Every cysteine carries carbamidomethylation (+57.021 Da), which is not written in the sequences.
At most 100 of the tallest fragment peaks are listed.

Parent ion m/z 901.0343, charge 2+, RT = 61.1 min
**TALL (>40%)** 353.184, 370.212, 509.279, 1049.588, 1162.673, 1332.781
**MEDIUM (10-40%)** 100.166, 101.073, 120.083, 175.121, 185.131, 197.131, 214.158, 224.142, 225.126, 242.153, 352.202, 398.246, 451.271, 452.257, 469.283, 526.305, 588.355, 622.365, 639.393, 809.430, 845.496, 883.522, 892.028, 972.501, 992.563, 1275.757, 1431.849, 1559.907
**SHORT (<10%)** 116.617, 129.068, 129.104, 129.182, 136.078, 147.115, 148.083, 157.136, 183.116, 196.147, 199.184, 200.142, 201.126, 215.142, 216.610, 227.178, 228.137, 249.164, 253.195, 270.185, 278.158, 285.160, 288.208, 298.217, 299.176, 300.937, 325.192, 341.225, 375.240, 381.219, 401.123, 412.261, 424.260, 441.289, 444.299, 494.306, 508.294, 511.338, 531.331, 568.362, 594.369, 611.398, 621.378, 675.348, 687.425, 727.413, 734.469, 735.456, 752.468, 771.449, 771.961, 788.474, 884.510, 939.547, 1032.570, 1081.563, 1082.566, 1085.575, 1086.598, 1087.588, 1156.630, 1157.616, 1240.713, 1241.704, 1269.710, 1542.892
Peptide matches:
1. QIQVGILGFGTVGSGVIR	near certain
Modifications: none
Chemical formula: C81H137N23O23
Explained intensity: 75%
Bond coverage: 15 of 17
Observed mass: 1800.054 Da
Stretches of unproven order: Q1-I2, G15-V16
Ion assignments:
a1+: 101.073
immonium F: 120.083
y1+: 175.121
internal TV-H2O: 183.116
internal IL-CO: 199.184
internal QV-CO: 200.142
internal TV: 201.126
a2+: 214.158
b2-H2O+: 224.142
b2-NH3+: 225.126
internal IL: 227.178
internal QV: 228.137
b2+: 242.153
internal VGI: 270.185
internal QVG: 285.160
y2+: 288.208
internal IQV: 341.225
b3-H2O+: 352.202
b3-NH3+: 353.184
b3+: 370.212
internal IQVG: 398.246
a4+: 441.289
y4+: 444.299
b4-H2O+: 451.271
b4-NH3+: 452.257
b4+: 469.283
b5-H2O+: 508.294
b5-NH3+: 509.279
b5+: 526.305
y5+: 531.331
y6+: 588.355
a6+: 611.398
b6-H2O+: 621.378
b6-NH3+: 622.365
b6+: 639.393
y7+: 687.425
b7-H2O+: 734.469
b7-NH3+: 735.456
y8-NH3+: 771.449
y8+: 788.474
y9+: 845.496
parent-H2O++: 892.028
b9-NH3+: 939.547
y10+: 992.563
y11-NH3+: 1032.570
y11+: 1049.588
y12+: 1162.673
y13+: 1275.757
y14+: 1332.781
y15+: 1431.849
y16-NH3+: 1542.892
y16+: 1559.907

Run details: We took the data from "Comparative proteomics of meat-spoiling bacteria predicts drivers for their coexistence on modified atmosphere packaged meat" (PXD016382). Conditions of this sample: material: bacterial cells; medium: meat simulation medium; time: exponential growth phase. Digested with trypsin. Instrument used: Q Exactive HF-X. Fragmentation used: HCD.